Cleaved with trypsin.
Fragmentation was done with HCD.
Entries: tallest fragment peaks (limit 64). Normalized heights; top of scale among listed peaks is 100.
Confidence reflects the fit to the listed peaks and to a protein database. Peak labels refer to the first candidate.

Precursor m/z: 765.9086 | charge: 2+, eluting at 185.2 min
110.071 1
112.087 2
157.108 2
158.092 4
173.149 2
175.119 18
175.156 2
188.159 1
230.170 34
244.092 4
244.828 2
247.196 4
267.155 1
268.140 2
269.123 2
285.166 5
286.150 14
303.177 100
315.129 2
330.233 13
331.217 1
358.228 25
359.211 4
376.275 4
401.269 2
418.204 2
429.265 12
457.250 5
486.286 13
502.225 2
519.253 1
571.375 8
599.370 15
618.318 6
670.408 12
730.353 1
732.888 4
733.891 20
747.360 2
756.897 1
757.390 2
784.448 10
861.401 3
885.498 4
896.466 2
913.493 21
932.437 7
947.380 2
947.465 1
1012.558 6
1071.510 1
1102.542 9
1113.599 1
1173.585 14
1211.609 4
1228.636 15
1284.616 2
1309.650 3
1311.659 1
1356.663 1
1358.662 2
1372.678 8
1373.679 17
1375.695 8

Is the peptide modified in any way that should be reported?
Yes, namely a TMT 6/10/11-plex tag on the N-terminus.

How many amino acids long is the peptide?
A total of 12 residues.

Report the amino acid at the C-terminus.
Arginine, i.e. R.

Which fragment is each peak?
{"175.119": "y1+", "303.177": "y2+", "418.204": "y3+", "519.253": "y4+", "618.318": "y5+", "747.360": "y6+", "861.401": "y7+", "932.437": "y8+", "1102.542": "y10+", "1173.585": "y11+", "358.228": "b1+", "429.265": "b2+", "486.286": "b3+", "599.370": "b4+", "670.408": "b5+", "784.448": "b6+", "913.493": "b7+", "1012.558": "b8+", "1113.599": "b9+", "1228.636": "b10+", "157.108": "y1-H2O+", "158.092": "y1-NH3+", "285.166": "y2-H2O+", "286.150": "y2-NH3+", "502.225": "y4-NH3+", "896.466": "b7-NH3+", "1211.609": "b10-NH3+", "330.233": "a1+", "401.269": "a2+", "571.375": "a4+", "885.498": "a7+", "756.897": "parent-H2O++", "757.390": "parent-NH3++", "244.092": "int(NE)", "315.129": "int(ANE)", "112.087": "Imm-R-NH3", "230.170": "intact tag"}

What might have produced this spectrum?
[+229.1629]-QAGLANEVTDQR, 99%